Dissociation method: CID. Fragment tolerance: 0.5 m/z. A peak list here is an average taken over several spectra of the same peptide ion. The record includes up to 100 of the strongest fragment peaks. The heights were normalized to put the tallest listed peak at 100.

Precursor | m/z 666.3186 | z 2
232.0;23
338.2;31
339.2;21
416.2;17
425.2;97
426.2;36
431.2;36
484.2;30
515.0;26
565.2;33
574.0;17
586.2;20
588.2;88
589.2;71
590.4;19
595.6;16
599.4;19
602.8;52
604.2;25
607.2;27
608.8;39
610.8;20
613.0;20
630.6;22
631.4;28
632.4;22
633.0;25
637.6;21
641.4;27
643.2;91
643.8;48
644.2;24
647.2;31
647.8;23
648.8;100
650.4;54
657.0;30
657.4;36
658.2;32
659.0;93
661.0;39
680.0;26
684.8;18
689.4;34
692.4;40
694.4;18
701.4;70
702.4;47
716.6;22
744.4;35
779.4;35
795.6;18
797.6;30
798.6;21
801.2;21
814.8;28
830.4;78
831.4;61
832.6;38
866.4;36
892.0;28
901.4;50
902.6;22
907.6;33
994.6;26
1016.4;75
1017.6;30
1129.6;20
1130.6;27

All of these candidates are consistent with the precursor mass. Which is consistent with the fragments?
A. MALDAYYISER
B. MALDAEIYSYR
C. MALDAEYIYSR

Option B.

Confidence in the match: firm
Annotated peaks: 338.2 [y2+]; 425.2 [y3+]; 426.2 [y3+ iso1]; 431.2 [b4+]; 484.2 [b5-H2O+]; 565.2 [y9++]; 588.2 [y4+]; 631.4 [b6+]; 657.4 [precursor-H2O++]; 701.4 [y5+]; 744.4 [b7+]; 830.4 [y6+]; 901.4 [y7+]; 902.6 [y7+ iso1]; 1016.4 [y8+]; 1017.6 [y8+ iso1]; 1129.6 [y9+]